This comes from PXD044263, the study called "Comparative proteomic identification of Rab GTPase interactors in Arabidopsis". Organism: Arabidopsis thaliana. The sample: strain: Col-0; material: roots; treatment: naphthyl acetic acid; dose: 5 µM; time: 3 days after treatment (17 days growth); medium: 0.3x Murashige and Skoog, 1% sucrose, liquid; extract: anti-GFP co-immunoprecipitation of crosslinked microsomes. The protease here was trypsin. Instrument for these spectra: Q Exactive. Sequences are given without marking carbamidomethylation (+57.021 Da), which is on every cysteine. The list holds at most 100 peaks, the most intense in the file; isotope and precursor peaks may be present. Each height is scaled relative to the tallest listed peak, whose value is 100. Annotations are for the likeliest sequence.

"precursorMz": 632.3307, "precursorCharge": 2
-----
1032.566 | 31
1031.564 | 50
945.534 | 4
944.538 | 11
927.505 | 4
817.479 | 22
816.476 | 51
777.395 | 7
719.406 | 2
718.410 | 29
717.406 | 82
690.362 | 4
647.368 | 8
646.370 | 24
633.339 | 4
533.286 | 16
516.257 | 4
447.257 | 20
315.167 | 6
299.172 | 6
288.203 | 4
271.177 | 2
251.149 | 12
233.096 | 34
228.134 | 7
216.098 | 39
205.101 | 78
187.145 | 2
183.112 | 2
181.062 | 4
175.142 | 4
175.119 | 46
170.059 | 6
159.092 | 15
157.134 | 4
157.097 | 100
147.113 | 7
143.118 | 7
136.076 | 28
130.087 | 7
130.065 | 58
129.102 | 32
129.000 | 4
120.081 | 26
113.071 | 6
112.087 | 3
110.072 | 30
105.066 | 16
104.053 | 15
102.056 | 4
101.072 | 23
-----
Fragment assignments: [(101.072, "imm(Q)"), (104.053, "imm(M)"), (112.087, "imm(R-NH3)"), (175.119, "y1"), (205.101, "a2"), (216.098, "internal SQ"), (228.134, "internal QV"), (233.096, "b2"), (271.177, "y2-NH3"), (288.203, "y2"), (299.172, "internal QVA"), (315.167, "internal SQV"), (516.257, "y4-NH3"), (533.286, "y4"), (646.370, "y5"), (647.368, "y5+i"), (717.406, "y6"), (718.410, "y6+i"), (816.476, "y7"), (817.479, "y7+i"), (927.505, "y8-NH3"), (944.538, "y8"), (945.534, "y8+i"), (1031.564, "y9"), (1032.566, "y9+i")]
Interpretation: TMSQVALNMLR
Certainty: 0.99
Alternatives: none
Modifications: none
Matched intensity: 60%
Backbone bonds with an ion: 8 of 10
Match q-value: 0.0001
Observed mass: 1262.647 Da
Stretches of unproven order: T1-M2, N8-M9